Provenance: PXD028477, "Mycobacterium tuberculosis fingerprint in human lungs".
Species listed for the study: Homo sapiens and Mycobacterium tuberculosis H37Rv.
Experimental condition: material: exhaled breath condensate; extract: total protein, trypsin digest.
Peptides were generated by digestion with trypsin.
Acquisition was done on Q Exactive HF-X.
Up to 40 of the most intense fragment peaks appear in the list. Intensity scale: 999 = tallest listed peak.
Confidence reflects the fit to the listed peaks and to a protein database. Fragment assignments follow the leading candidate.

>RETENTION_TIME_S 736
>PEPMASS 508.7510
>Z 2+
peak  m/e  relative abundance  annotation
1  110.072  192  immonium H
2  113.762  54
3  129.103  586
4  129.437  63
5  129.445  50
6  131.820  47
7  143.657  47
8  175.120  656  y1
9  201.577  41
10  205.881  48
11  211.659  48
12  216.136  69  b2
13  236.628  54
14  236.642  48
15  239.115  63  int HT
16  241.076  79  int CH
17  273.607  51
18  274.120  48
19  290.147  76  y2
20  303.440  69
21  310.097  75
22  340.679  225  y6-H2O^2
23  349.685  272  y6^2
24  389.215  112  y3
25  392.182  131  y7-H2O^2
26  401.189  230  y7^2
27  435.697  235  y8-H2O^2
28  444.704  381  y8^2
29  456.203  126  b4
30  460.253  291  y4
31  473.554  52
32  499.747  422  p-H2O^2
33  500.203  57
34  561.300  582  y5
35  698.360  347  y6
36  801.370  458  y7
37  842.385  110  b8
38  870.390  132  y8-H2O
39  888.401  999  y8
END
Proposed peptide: KSCHTAVDR
Posterior probability: 99%
Modified residues: none | Precursor mass error: +0.5 ppm | Bonds covered: 8 of 8 | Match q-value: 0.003 | Order not shown by the fragments: none